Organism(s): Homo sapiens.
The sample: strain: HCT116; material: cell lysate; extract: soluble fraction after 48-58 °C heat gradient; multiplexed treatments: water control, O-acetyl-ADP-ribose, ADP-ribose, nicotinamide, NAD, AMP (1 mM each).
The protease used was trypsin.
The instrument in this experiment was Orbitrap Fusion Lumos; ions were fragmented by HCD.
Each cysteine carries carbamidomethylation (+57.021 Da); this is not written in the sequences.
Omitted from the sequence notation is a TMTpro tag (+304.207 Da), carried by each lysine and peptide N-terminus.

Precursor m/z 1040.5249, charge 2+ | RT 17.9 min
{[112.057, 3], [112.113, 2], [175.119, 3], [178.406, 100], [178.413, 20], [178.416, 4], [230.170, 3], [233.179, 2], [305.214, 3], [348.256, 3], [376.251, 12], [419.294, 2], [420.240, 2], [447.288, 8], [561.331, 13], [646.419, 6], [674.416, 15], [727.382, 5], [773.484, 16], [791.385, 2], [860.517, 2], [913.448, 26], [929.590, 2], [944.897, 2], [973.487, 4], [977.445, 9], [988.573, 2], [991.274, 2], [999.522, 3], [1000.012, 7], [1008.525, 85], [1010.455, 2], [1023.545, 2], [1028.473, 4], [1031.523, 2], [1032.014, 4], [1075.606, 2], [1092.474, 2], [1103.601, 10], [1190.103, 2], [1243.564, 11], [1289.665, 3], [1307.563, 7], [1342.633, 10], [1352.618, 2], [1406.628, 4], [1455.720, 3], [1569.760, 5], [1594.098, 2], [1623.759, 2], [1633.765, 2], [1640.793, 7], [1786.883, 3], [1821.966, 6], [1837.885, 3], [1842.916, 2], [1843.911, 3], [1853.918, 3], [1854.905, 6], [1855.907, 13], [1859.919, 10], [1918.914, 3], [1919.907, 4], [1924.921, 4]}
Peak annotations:
1008.525 → prec-CH4SO++
913.448 → y9-CH4SO
773.484 → b5
674.416 → b4
561.331 → b3
376.251 → b1
1243.564 → y12-CH4SO
1103.601 → b8
1342.633 → y13-CH4SO
977.445 → y9
447.288 → b2
1307.563 → y12
1640.793 → y16-CH4SO
646.419 → a4
1569.760 → y15-CH4SO
727.382 → y7-CH4SO
1032.014 → prec-NH3++
1028.473 → y10-CH4SO
1406.628 → y13
348.256 → a1
305.214 → cleaved tag
1289.665 → b10
1455.720 → y14-CH4SO
175.119 → y1
1092.474 → y10
988.573 → b7
791.385 → y7
860.517 → b6
1075.606 → a8
1031.523 → prec-H2O++
1633.765 → y15
419.294 → a2
Match: AANIVSQDGEQNGLM(+15.99)GR
Confidence in the match: very strong, 99%
Alternatives: none
Chemical formula: C78[13C]7H143N25[15N]2O31S; Monoisotopic mass: 2079.0340 Da; Share of listed intensity explained: 56%; Bond coverage: 10 of 16; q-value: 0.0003; Protein: F-actin-uncapping protein LRRC16A (CARMIL1, Q5VZK9); Species: Homo sapiens; Precursor neutral mass: 2079.035 Da